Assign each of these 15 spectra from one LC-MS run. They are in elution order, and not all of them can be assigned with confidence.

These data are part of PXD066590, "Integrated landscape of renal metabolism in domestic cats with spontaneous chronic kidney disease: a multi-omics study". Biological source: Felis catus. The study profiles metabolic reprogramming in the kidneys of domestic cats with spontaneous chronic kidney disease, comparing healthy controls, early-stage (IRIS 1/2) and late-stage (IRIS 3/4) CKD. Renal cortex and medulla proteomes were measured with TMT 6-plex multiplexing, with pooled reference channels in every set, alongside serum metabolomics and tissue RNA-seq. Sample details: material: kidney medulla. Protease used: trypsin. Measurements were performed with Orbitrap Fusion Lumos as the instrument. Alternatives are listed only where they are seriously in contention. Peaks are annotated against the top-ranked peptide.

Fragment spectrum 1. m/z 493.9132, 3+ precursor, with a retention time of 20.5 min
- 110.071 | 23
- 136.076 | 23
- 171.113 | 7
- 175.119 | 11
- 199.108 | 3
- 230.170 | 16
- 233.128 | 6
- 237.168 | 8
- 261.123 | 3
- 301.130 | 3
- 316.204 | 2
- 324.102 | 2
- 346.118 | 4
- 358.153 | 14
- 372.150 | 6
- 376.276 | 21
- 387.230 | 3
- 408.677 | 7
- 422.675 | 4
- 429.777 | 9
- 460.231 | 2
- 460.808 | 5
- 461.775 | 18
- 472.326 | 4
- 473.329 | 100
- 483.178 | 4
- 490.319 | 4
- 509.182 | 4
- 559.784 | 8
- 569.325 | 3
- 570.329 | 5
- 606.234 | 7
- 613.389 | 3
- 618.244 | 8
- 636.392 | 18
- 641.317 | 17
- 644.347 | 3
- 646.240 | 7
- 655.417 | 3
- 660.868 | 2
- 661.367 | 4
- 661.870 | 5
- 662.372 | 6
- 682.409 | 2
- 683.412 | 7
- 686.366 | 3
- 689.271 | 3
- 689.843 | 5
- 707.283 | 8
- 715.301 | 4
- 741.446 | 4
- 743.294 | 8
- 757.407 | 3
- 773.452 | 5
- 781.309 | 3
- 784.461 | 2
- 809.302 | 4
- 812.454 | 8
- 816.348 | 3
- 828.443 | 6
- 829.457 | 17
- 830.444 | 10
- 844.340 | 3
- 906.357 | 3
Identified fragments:
m/z 473.33: y2
m/z 136.08: imm(Y)
m/z 110.07: imm(H)
m/z 376.28: y1
m/z 636.39: y3
m/z 641.32: y8++
m/z 230.17: cleaved tag
m/z 237.17: y2++
m/z 559.78: y7++
m/z 707.28: b6
m/z 743.29: int PYC(cam)NAH
m/z 171.11: a2
m/z 606.23: int PYC(cam)NA
m/z 233.13: int PY-CO
m/z 689.84: y9++
m/z 773.45: y4
m/z 509.18: int YC(cam)NA
m/z 422.68: b7++
m/z 346.12: int C(cam)NA
m/z 483.18: int C(cam)NAH
m/z 689.27: b6-H2O
m/z 844.34: b7
m/z 261.12: int PY
m/z 301.13: int HY
m/z 199.11: b2
m/z 816.35: a7
m/z 387.23: y4++
m/z 324.10: int YC(cam)
m/z 460.23: y9+++
Candidates, best first:
* TPYC(cam)NAHYPK(tmt) (0.99)
Calculated mass: 1478.7179 Da | Order taken from the database: C4-A6

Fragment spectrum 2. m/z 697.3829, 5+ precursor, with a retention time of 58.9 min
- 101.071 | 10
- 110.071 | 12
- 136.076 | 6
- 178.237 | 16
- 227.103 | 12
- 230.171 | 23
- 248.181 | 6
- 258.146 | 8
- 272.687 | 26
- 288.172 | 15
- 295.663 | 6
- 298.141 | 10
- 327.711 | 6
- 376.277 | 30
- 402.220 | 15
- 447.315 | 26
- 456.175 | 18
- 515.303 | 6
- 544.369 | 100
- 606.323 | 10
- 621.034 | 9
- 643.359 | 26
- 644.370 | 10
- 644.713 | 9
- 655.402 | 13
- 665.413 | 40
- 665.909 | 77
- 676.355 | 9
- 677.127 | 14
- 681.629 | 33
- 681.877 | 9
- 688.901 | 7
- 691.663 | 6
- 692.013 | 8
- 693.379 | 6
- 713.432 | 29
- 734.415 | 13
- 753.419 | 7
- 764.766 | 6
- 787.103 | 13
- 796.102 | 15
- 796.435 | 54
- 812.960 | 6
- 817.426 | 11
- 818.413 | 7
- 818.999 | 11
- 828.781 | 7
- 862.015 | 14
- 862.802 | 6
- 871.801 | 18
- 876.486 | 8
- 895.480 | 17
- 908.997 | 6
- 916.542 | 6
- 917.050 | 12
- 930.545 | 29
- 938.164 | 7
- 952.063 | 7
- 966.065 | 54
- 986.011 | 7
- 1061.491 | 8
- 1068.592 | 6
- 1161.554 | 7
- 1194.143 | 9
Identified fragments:
m/z 544.37: y3
m/z 966.07: b15++
m/z 376.28: y1
m/z 930.55: b14++
m/z 713.43: b10++
m/z 643.36: b4
m/z 447.32: y2
m/z 272.69: y3++
m/z 230.17: cleaved tag
m/z 456.18: int PGN(deam)GE
m/z 402.22: b2
m/z 796.10: b20+++
m/z 862.02: b13++
m/z 655.40: y4-NH3
m/z 110.07: imm(H)
m/z 298.14: int PEA
m/z 101.07: imm(Q)
m/z 515.30: b3
m/z 1068.59: b9
Candidates, best first:
* (tmt)-GDIQPSAAVK(tmt)PLSHAPGN(deam)GEPEAQQPAK(tmt) (0.75)

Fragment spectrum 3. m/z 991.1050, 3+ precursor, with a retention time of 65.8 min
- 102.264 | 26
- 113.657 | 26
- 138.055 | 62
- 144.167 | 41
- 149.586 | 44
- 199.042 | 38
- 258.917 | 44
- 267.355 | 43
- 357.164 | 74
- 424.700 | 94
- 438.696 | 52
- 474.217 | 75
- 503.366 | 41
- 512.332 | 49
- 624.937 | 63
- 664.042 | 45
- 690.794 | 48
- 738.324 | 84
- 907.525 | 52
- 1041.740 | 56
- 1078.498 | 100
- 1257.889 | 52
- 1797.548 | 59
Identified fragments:
m/z 1078.50: y9
m/z 738.32: b11++
m/z 474.22: b6++
m/z 357.16: b4++
m/z 438.70: b5++
Candidates, best first:
* (tmt)-C(cam)HEGYALQDDGVSC(cam)APTVEYPC(cam)GR as its M+1 isotope (0.60)

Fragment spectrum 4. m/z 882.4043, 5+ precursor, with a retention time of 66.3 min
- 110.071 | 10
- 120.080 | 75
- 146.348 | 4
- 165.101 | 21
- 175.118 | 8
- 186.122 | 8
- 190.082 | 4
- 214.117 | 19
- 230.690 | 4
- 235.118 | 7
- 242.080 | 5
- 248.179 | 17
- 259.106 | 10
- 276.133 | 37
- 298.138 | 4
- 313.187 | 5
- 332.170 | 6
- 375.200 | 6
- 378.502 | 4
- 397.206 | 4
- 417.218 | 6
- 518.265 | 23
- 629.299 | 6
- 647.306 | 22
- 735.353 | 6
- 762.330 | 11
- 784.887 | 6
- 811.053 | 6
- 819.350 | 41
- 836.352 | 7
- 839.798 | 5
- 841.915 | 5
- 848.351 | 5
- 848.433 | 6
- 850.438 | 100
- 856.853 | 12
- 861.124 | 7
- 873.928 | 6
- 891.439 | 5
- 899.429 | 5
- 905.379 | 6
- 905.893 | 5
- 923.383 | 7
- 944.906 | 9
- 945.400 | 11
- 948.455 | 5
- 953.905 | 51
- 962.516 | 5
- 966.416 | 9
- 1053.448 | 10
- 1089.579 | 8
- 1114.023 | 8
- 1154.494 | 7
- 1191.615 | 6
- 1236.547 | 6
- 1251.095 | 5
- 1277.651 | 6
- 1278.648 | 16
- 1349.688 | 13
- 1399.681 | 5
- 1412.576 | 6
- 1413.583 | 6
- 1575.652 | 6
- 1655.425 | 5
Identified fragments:
m/z 120.08: imm(F)
m/z 953.91: y16++
m/z 819.35: y7
m/z 518.27: y4
m/z 647.31: y5
m/z 214.12: int VN
m/z 856.85: y14++
m/z 945.40: y16-NH3++
m/z 762.33: y6
m/z 1053.45: y9
m/z 110.07: imm(H)
m/z 966.42: y8
m/z 944.91: y16-H2O++
m/z 175.12: y1
m/z 186.12: int VN-CO
m/z 235.12: int PH
m/z 1154.49: y10
m/z 905.38: y15++
m/z 1575.65: y13
m/z 1413.58: y12 iso1
m/z 417.22: y3
m/z 332.17: int PPH
m/z 629.30: y5-H2O
m/z 1412.58: y12
m/z 841.92: b13-H2O++
m/z 313.19: int VNV
m/z 1251.10: b21++
m/z 848.35: y14-NH3++
Candidates, best first:
* (tmt)-FQVNVINESHESSAAVDNNTDPPHYEETSFGDETQNR as its M+1 isotope (0.85)
Calculated mass: 4405.9798 Da | Order taken from the database: F1-D21, Q35-N36

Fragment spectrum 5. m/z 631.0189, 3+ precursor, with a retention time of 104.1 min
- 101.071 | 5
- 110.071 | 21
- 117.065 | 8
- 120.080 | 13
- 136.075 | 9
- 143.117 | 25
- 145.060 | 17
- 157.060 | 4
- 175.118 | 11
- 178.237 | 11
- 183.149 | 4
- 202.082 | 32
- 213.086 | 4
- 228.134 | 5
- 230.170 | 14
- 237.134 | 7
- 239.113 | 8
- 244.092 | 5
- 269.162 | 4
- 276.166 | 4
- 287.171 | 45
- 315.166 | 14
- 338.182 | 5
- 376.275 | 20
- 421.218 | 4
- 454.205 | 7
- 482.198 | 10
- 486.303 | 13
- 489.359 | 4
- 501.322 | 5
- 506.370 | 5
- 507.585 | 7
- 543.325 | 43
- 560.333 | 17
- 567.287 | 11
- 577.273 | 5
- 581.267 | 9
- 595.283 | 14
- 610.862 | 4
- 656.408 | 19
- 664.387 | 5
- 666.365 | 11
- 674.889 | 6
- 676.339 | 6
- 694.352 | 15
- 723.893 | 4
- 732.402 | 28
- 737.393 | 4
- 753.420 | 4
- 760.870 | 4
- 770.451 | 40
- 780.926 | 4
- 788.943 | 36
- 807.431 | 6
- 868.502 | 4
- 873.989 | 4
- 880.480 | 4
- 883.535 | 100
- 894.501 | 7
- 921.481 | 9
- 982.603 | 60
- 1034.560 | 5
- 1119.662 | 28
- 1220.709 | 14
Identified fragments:
m/z 883.54: y8
m/z 982.60: y9
m/z 287.17: a4
m/z 543.33: y5
m/z 770.45: y7
m/z 788.94: y14++
m/z 202.08: b3
m/z 732.40: y13++
m/z 1119.66: y10
m/z 110.07: imm(H)
m/z 656.41: y6
m/z 145.06: b2
m/z 560.33: y10++
m/z 1220.71: y11
m/z 315.17: b4
m/z 486.30: y4
m/z 175.12: y1
m/z 482.20: int DQTH
m/z 117.07: a2
m/z 239.11: int TH
m/z 237.13: int HV
m/z 674.89: y12++
m/z 101.07: imm(Q)
m/z 228.13: int LN
m/z 338.18: int THV
m/z 244.09: int DQ
m/z 753.42: y7-NH3
m/z 276.17: y2
m/z 873.99: y16++
m/z 610.86: y11++
m/z 723.89: y13-NH3++
Candidates, best first:
* SGGIIDQTHVLNLGPITR (0.99)
Calculated mass: 1890.0323 Da | Order taken from the database: S1-G2, P15-I16

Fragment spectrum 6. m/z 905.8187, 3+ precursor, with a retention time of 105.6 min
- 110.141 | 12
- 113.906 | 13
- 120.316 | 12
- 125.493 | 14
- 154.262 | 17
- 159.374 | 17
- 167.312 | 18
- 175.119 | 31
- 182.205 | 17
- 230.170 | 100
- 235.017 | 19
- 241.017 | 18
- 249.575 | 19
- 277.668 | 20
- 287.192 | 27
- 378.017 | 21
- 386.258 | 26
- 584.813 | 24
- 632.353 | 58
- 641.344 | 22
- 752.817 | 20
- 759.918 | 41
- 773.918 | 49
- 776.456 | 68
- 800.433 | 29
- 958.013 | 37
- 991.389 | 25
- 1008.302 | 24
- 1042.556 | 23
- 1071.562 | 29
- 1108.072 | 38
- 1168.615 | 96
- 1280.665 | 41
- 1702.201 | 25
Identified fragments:
m/z 230.17: cleaved tag
m/z 1168.62: y11
m/z 632.35: y5
m/z 773.92: b11++
m/z 958.01: y16++
m/z 175.12: y1
m/z 800.43: b6
m/z 1071.56: y10
m/z 287.19: b1
m/z 386.26: b2
m/z 584.81: y11++
Candidates, best first:
* (tmt)-GVLEGDGC(cam)ATK(tmt)PPGLGDMVVQR as its M+1 isotope (0.90)
Calculated mass: 2713.4297 Da | Order taken from the database: L3-D6, G7-K11, P13-D17, M18-Q21

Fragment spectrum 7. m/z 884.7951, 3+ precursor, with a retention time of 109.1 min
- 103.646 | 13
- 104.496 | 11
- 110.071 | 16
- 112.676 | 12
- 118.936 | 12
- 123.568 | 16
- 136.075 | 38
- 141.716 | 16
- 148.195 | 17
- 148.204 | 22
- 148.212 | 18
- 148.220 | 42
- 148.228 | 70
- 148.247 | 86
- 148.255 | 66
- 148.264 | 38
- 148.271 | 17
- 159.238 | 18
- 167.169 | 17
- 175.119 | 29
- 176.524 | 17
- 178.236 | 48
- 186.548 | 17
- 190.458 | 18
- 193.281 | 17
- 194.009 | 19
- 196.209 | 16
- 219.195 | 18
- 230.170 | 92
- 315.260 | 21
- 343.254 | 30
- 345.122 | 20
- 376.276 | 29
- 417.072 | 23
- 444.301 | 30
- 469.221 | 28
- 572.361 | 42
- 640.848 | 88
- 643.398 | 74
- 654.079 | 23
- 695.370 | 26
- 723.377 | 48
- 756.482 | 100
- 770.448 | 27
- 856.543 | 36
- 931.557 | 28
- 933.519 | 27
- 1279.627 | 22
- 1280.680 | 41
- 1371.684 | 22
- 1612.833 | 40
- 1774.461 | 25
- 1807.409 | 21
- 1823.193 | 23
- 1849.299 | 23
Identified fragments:
m/z 230.17: cleaved tag
m/z 640.85: y8++
m/z 1280.68: y8
m/z 136.08: imm(Y)
m/z 343.25: b1
m/z 175.12: y1
m/z 469.22: y3
m/z 933.52: b6
m/z 770.45: b5
m/z 1371.68: b9
m/z 315.26: a1
m/z 110.07: imm(H)
Candidates, best first:
* (tmt)-LVQAEYWHDPIK(tmt)EDMYR as its M+1 isotope (0.75)

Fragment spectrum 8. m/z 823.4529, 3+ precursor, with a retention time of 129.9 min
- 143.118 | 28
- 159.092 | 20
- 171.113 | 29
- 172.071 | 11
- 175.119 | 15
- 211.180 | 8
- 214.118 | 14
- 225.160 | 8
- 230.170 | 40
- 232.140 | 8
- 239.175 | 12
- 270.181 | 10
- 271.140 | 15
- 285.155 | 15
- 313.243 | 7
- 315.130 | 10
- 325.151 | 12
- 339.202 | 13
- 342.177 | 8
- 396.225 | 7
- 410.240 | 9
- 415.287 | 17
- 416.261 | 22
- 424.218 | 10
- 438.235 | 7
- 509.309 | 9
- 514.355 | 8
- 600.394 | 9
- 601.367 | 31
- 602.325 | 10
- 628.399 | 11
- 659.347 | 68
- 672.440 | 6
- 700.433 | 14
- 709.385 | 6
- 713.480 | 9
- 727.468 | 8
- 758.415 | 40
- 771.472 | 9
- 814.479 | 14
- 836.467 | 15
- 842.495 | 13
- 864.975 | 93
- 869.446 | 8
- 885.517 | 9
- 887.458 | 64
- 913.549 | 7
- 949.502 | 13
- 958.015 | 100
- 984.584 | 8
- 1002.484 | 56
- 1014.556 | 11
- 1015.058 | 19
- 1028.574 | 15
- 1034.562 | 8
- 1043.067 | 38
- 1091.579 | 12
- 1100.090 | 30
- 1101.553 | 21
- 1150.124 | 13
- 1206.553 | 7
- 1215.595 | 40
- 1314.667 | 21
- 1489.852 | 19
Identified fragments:
m/z 958.02: y16++
m/z 864.98: y15++
m/z 659.35: y7
m/z 887.46: y9
m/z 1002.48: y10
m/z 758.42: y8
m/z 1215.60: y12
m/z 230.17: cleaved tag
m/z 1043.07: y18++
m/z 601.37: int WGK(tmt)
m/z 1100.09: y19++
m/z 171.11: b2
m/z 143.12: a2
m/z 416.26: y4
m/z 1101.55: y11
m/z 1314.67: y13
m/z 159.09: imm(W)
m/z 1015.06: y17++ iso1
m/z 415.29: int GK(tmt)
m/z 175.12: y1
m/z 271.14: int VNG
m/z 285.16: int NGL
m/z 836.47: y14++
m/z 700.43: int WGK(tmt)V
m/z 214.12: int VN
m/z 949.50: y16-NH3++
m/z 1091.58: y19-NH3++
m/z 172.07: int NG
m/z 628.40: int GK(tmt)VN
m/z 1014.56: y17++
m/z 270.18: b3
m/z 424.22: b5-NH3
m/z 315.13: int GGEA
m/z 602.33: y6
m/z 1034.56: y18-NH3++
m/z 514.36: int GK(tmt)V
m/z 232.14: y2
m/z 869.45: y9-H2O
Candidates, best first:
* GLVNGLWGK(tmt)VNVDEVGGEALGR (0.99)
Calculated mass: 2467.3386 Da | Order taken from the database: G1-L2, G17-E18, A19-L20

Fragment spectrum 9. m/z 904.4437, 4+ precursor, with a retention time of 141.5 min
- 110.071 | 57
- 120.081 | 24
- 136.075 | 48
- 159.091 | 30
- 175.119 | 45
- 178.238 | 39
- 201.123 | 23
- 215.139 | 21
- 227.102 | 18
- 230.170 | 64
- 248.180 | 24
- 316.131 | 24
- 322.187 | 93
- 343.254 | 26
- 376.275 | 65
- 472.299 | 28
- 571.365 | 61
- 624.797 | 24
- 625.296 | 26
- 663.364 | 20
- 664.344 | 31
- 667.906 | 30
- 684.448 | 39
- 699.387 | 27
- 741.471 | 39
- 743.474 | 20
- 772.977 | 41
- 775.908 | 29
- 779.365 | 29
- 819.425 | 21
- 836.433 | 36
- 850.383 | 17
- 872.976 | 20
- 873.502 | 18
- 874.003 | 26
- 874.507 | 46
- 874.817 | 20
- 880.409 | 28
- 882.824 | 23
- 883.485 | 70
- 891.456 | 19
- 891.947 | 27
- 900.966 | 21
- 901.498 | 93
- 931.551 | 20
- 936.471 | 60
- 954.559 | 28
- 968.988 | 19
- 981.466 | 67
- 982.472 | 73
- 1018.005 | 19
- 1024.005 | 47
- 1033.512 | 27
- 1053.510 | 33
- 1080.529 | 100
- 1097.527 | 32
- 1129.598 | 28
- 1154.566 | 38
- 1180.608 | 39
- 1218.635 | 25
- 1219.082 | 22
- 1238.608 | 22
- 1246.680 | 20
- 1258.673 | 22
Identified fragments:
m/z 1080.53: y9
m/z 322.19: y2
m/z 901.50: b6
m/z 982.47: y8 iso1
m/z 883.49: b6-H2O
m/z 981.47: y8
m/z 230.17: cleaved tag
m/z 571.37: b3
m/z 110.07: imm(H)
m/z 136.08: imm(Y)
m/z 874.51: a6 iso1
m/z 175.12: y1
m/z 684.45: b4
m/z 741.47: b5
m/z 664.34: y5
m/z 779.37: y6
m/z 880.41: y7
m/z 472.30: b2
m/z 1129.60: b8
m/z 343.25: b1
m/z 316.13: int PMS
m/z 120.08: imm(F)
m/z 201.12: int VT
m/z 891.46: b14-H2O++
m/z 873.50: a6
Candidates, best first:
* (tmt)-LEVLGC(cam)PMSPVHSYYTQNEVVTTDNLDFR as its M+1 isotope (0.98)
Calculated mass: 3612.7432 Da | Order taken from the database: P7-M8, S9-V20, N25-D27

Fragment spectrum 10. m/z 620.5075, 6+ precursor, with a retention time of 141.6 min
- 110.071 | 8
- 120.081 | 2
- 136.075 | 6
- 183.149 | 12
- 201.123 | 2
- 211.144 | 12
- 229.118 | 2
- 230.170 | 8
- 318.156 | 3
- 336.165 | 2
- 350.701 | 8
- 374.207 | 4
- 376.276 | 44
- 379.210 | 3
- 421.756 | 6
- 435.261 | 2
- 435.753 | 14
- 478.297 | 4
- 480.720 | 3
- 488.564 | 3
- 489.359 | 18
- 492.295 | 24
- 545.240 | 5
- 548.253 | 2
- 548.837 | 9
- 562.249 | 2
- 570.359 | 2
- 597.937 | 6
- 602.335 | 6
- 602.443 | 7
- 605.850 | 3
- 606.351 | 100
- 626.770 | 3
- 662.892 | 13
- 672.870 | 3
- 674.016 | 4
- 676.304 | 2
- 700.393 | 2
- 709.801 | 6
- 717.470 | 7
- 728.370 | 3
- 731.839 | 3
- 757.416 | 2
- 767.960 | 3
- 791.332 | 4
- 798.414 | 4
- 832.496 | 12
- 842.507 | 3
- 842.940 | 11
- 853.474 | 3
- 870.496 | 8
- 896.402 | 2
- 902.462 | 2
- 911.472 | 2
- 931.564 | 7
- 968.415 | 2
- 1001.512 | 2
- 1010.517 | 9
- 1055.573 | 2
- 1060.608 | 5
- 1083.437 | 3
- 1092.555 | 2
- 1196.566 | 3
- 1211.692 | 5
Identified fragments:
m/z 606.35: b9++
m/z 376.28: y1
m/z 492.30: b7++
m/z 489.36: y2
m/z 435.75: b6++
m/z 662.89: b10++
m/z 832.50: y5
m/z 183.15: int LP-CO
m/z 211.14: int LP
m/z 842.94: y12++
m/z 1010.52: y15++
m/z 548.84: b8++
m/z 110.07: imm(H)
m/z 870.50: b6
m/z 230.17: cleaved tag
m/z 350.70: b4++
m/z 931.56: y6
m/z 717.47: y4
m/z 602.44: y3
m/z 136.08: imm(Y)
m/z 1211.69: b9
m/z 1060.61: y7
m/z 374.21: int PLY
m/z 674.02: y15+++
m/z 798.41: y18+++
m/z 728.37: y16+++
m/z 379.21: b5++
m/z 767.96: b12++
m/z 672.87: y9++
m/z 853.47: b6-NH3
m/z 842.51: a6
m/z 318.16: int PTH-H2O
m/z 676.30: int PTHPQD
m/z 120.08: imm(F)
m/z 229.12: int LD
m/z 911.47: y13++
m/z 700.39: b4
m/z 902.46: y13-H2O++
m/z 336.17: int PTH
m/z 1001.51: y15-H2O++
m/z 201.12: int LD-CO
m/z 757.42: b5
Candidates, best first:
* (tmt)-RAQDGIILDLPLYPTHPQDFHEVDDLIK(tmt) as its M+1 isotope (0.99)
Calculated mass: 3715.9979 Da | Order taken from the database: R1-D4, P11-L12, P14-T15, P17-D19, F20-H21

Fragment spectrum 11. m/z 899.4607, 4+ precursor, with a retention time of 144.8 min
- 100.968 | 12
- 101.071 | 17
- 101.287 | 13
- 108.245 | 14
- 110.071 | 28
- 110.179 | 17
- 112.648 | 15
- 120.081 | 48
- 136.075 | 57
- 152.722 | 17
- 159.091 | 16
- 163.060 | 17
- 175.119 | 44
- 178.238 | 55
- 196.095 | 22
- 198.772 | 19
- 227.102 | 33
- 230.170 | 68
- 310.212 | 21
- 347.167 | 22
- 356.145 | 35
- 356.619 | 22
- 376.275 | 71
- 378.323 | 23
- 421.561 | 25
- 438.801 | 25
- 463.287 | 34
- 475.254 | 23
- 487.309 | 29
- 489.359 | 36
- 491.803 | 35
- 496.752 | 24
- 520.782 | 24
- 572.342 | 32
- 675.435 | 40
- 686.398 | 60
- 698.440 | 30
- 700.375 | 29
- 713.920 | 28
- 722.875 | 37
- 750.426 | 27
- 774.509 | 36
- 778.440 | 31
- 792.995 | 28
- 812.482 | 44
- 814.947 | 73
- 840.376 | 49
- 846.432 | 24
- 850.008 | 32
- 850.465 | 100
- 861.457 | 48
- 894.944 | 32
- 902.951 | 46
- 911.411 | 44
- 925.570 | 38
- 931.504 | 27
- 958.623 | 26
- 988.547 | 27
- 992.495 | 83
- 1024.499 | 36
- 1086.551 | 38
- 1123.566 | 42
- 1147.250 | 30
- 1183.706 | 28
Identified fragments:
m/z 850.47: b11++
m/z 814.95: b10++
m/z 230.17: cleaved tag
m/z 686.40: b8++
m/z 136.08: imm(Y)
m/z 175.12: y1
m/z 356.15: int PEE
m/z 572.34: b6++
m/z 750.43: b9++
m/z 988.55: b13++
m/z 347.17: y3
m/z 101.07: imm(Q)
Candidates, best first:
* (tmt)-K(tmt)DVDVQIDQEAYLPEEIAGGVEIYN(deam)GDR (0.70)

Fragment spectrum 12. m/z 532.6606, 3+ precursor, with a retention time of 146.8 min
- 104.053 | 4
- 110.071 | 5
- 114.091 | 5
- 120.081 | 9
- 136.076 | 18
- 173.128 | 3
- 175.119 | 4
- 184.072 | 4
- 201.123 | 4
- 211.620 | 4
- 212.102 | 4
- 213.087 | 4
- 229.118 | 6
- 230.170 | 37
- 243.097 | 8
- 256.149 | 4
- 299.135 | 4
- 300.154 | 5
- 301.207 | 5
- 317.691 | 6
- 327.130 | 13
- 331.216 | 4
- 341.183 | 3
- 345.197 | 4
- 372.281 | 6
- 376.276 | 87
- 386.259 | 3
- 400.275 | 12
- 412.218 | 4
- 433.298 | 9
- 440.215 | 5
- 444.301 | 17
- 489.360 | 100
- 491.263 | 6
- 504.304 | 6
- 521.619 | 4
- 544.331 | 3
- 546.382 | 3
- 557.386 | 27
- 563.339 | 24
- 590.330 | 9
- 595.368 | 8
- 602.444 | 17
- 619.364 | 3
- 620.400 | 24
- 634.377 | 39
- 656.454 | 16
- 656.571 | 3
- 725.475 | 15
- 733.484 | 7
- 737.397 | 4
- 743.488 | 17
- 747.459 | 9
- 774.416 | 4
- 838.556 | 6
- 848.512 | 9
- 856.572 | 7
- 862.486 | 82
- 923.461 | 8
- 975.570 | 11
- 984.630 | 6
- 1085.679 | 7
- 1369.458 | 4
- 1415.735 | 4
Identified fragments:
m/z 489.36: y2
m/z 376.28: y1
m/z 862.49: b6
m/z 634.38: b4
m/z 230.17: cleaved tag
m/z 563.34: b3
m/z 620.40: y3
m/z 136.08: imm(Y)
m/z 400.28: b2
m/z 975.57: b7
m/z 747.46: b5
m/z 848.51: y5
m/z 733.48: y4
m/z 229.12: int ID
m/z 372.28: a2
m/z 300.15: int AID
m/z 301.21: b1
m/z 201.12: int ID-CO
m/z 104.05: imm(M)
Candidates, best first:
* (tmt)-AVYAIDLMLK(tmt) as its M+1 isotope (0.99)
Calculated mass: 1593.9570 Da | Order taken from the database: none

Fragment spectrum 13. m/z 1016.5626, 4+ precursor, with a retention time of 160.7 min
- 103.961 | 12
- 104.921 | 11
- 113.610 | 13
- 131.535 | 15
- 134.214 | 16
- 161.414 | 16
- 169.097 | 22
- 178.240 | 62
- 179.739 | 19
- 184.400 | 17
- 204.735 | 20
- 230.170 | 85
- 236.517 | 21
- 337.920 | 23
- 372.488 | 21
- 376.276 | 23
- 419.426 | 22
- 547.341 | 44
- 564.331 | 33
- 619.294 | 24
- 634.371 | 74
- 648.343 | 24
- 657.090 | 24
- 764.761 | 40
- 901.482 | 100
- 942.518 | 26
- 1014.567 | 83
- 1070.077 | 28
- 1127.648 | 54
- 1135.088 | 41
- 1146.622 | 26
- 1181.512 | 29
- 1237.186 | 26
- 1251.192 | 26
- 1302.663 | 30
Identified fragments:
m/z 901.48: b6
m/z 230.17: cleaved tag
m/z 1014.57: b7
m/z 634.37: y4
m/z 1127.65: b8
m/z 547.34: y3
m/z 376.28: y1
Candidates, best first:
* (tmt)-LELSDNIISGGLEVLAEK(tmt)C(cam)PN(deam)LTYLNLSGNK(tmt) (0.35)
* (tmt)-LELSDNIISGGLEVLAEK(tmt)C(cam)PNLTYLN(deam)LSGNK(tmt) (0.20)
* (tmt)-LELSDNIISGGLEVLAEK(tmt)C(cam)PNLTYLNLSGNK(tmt) as its M+1 isotope (0.10)
Either deamidation, or the instrument picked a heavier isotope.

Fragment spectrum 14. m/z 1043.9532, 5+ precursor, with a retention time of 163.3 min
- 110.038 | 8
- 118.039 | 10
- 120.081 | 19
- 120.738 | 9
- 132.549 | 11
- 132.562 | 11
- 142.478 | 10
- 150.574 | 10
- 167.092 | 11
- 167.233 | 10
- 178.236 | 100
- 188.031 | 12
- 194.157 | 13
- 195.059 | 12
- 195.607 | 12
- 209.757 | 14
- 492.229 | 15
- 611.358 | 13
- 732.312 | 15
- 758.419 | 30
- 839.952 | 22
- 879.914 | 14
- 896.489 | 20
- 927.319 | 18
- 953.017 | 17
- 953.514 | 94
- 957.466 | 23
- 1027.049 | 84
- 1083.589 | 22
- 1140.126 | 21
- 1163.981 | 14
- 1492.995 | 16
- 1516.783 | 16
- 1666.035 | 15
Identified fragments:
m/z 953.51: b12++
m/z 1027.05: b13++
m/z 758.42: b9++
m/z 957.47: y8
m/z 839.95: b10++
m/z 1083.59: b14++
m/z 1140.13: b15++
m/z 896.49: b11++
m/z 120.08: imm(F)
m/z 1516.78: y25-NH3++
Candidates, best first:
* (tmt)-ILEDVK(tmt)EDDYLNFILFSGDVTTWK(tmt)DTLVQATPENIEEAR as its M+1 isotope (0.60)

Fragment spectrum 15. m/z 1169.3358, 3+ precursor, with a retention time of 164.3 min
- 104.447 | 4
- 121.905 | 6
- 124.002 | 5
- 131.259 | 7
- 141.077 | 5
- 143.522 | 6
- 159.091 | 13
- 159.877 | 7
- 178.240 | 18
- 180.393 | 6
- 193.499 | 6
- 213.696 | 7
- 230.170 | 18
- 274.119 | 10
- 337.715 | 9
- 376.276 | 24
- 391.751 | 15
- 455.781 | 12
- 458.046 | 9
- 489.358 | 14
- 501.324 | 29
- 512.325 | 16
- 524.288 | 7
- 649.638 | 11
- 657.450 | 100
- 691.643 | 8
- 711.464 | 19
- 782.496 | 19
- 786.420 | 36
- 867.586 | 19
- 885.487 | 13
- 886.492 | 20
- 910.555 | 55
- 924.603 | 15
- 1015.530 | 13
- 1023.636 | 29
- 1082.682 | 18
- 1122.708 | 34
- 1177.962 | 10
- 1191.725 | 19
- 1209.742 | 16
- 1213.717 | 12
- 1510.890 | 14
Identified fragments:
m/z 657.45: y4
m/z 910.56: b7
m/z 1122.71: b9
m/z 501.32: b3
m/z 1023.64: b8
m/z 376.28: y1
m/z 782.50: b6
m/z 711.46: b5
m/z 1191.73: b10-H2O
m/z 867.59: y6
m/z 1082.68: y9
m/z 230.17: cleaved tag
m/z 1209.74: b10
m/z 924.60: y7
m/z 1510.89: y13
m/z 489.36: y2
m/z 159.09: imm(W)
m/z 1213.72: y10
m/z 274.12: int SW
Candidates, best first:
* (tmt)-GLTPLAQIVSWSQVGVEPSIMGTGPIPAIK(tmt) as its M+1 isotope (0.99)
Calculated mass: 3503.9831 Da | Order taken from the database: G1-T3, P4-L5, W11-E17, P18-I20, G22-T23, P25-I26, P27-A28